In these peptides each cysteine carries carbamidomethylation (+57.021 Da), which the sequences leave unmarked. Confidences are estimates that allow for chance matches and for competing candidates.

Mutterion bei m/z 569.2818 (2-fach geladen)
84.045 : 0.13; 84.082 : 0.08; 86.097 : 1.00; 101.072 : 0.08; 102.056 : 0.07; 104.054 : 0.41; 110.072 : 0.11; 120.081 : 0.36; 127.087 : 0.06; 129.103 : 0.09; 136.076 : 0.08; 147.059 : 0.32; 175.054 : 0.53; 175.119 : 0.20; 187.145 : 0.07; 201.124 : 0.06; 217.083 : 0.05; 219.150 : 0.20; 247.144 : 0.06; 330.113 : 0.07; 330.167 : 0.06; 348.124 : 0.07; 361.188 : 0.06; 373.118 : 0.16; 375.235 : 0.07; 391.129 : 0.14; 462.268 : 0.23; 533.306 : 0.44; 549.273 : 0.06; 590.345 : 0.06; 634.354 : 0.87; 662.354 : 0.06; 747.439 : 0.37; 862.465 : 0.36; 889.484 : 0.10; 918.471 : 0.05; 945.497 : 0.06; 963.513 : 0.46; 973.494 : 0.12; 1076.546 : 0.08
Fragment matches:
m/z 175.12: y1
m/z 375.24: y3
m/z 462.27: y4
m/z 533.31: y5
m/z 634.35: y6
m/z 747.44: y7
m/z 862.47: y8
m/z 963.51: y9
m/z 175.05: b1
m/z 391.13: b3
m/z 945.50: y9-H2O
m/z 373.12: b3-H2O
m/z 147.06: a1
m/z 201.12: internal SL
m/z 217.08: internal TD
m/z 330.17: internal TDL
m/z 86.10: L/I immonium
m/z 104.05: M immonium
Candidates, best first: {"[Carbamyl]-MTDLTASSLR": 0.90}
Mods: carbamylation on the N-terminus
Molecular formula: C45H80N14O18S
Calculated mass: 1136.5496 Da
Precursor mass error: -0.5 ppm
Backbone bonds with an ion: 8 of 9
Observed mass: 1136.549 Da
Order not fixed by the main ion series: S8-L9

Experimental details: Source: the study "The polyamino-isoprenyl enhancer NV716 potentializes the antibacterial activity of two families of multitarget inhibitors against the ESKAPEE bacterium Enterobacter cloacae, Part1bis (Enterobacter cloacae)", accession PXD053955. This sample is of Enterobacter cloacae origin. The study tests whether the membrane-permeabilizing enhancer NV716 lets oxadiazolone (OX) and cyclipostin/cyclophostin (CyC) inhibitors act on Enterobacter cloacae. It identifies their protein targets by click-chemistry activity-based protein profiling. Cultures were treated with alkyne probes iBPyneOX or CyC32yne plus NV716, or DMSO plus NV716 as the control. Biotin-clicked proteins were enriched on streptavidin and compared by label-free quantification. Digest: trypsin. Acquired on Q Exactive Plus. Multiply charged fragments may be listed at their singly charged m/z, since the data were charge-deconvoluted.